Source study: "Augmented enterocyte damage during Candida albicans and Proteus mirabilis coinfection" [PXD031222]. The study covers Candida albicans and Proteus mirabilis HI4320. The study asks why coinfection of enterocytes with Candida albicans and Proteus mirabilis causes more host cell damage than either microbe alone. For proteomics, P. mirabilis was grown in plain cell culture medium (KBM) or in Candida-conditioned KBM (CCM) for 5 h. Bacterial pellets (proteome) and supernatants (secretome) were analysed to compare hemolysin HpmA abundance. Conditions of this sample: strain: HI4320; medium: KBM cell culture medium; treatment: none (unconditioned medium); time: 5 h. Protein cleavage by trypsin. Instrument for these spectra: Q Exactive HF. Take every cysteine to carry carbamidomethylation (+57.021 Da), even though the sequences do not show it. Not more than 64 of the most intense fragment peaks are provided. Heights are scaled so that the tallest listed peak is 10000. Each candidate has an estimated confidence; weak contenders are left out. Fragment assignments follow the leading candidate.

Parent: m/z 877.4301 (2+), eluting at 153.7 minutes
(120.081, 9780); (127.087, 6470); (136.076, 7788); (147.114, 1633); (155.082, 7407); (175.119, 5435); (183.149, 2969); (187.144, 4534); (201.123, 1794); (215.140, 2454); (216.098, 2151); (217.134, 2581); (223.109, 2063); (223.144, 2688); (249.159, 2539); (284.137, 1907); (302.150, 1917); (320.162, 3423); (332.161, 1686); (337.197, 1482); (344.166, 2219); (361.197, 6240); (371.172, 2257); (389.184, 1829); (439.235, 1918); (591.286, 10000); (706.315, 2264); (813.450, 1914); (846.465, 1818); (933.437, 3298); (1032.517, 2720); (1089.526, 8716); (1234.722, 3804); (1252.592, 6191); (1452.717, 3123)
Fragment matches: 175.119 is y1 | 361.197 is y2 | 591.286 is y4 | 706.315 is y5 | 933.437 is y7 | 1032.517 is y8 | 1089.526 is y9 | 1252.592 is y10 | 1452.717 is y12 | 155.082 is b2 | 302.150 is b3 | 389.184 is b4 | 344.166 is y2-NH3 | 284.137 is b3-H2O | 371.172 is b4-H2O | 127.087 is a2 | 201.123 is internal SL | 320.162 is internal YGV | 332.161 is internal PFS | 120.081 is imm. F | 136.076 is imm. Y
Likeliest peptide: GPFSLYGVNIDTEWR [confident]
Theoretical neutral mass: 1752.8471 Da
Backbone bonds with an ion: 11 of 14
Protein match: tRNA U34 carboxymethyltransferase (cmoB, B4ETP0)
Taxon: Proteus mirabilis
Measured neutral mass: 1752.846 Da